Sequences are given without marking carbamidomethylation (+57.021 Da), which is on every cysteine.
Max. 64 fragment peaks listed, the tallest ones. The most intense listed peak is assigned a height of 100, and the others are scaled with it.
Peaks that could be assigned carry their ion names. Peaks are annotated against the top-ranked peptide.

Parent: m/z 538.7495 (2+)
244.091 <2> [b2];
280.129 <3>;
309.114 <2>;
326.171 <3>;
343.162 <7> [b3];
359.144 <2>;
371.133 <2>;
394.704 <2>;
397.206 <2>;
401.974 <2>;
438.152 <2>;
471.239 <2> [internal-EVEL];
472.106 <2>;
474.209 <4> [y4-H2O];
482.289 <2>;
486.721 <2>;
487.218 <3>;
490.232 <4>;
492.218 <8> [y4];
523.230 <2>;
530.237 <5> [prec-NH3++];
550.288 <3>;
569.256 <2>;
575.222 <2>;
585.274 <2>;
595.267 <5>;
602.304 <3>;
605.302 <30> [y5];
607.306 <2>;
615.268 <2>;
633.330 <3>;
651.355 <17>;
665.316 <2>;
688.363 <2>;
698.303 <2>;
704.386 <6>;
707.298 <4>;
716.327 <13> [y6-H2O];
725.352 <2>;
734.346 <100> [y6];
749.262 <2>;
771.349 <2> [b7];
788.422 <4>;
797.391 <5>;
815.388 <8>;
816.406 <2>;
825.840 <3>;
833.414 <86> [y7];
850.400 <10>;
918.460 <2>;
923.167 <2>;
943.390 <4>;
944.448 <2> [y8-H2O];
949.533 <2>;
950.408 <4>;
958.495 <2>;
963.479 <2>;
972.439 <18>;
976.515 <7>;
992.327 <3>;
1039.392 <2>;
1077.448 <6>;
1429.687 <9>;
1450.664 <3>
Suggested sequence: NEVELEGMR, 99%
PTMs: none; Calculated mass: 1075.4968 Da; Precursor error: -11.5 ppm; Matched intensity: 58%; Bonds covered: 5 of 8; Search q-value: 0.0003; Measured neutral mass: 1075.484 Da

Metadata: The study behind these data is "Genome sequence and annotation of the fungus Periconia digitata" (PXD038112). Origin (species): Periconia digitata. Conditions of this sample: strain: Y3 (CNCM I-4278); material: mycelium. Proteolysis: trypsin. Spectrometer: timsTOF Pro.